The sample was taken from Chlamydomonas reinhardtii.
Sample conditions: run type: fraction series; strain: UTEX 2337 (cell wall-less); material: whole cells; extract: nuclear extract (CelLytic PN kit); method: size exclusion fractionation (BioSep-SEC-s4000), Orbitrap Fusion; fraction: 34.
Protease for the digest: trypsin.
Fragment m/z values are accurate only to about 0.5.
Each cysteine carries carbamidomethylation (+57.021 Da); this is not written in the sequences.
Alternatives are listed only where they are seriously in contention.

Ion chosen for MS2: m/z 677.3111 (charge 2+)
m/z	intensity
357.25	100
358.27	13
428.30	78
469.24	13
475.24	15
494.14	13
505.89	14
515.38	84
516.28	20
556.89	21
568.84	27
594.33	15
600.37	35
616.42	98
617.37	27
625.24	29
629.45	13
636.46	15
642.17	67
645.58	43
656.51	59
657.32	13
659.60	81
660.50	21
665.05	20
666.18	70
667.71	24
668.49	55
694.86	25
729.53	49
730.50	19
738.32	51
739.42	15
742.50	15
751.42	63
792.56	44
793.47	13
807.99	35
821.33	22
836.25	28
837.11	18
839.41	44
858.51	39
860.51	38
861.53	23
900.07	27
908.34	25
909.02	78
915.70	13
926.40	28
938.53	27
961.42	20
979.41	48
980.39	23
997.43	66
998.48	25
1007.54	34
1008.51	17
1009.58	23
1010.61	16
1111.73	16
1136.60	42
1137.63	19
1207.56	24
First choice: GCEM[Oxidation]MLTSAPIK, secure, 98%
Formula: C55H96N14O19S3; Calculated mass: 1352.6138 Da; Precursor mass error: -4.6 ppm; Intensity explained: 53%; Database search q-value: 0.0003; Taxon: Chlamydomonas reinhardtii; Neutral mass: 1352.608 Da; Order not fixed by the main ion series: G1-C2, P10-I11
Fragment annotation: {"357.25": "y3", "428.30": "y4", "515.38": "y5", "616.42": "y6", "729.53": "y7", "860.51": "y8", "1007.54": "y9", "1136.60": "y10", "568.84": "y10++", "494.14": "b4", "625.24": "b5", "738.32": "b6", "839.41": "b7", "926.40": "b8", "997.43": "b9", "1207.56": "b11", "821.33": "b7-H2O", "908.34": "b8-H2O", "979.41": "b9-H2O", "668.49": "prec-H2O++", "358.27": "y3 13C", "516.28": "y5 13C", "617.37": "y6 13C", "730.50": "y7 13C", "739.42": "b6 13C", "861.53": "y8 13C", "980.39": "b9-H2O 13C", "998.48": "b9 13C", "1008.51": "y9 13C", "1137.63": "y10 13C"}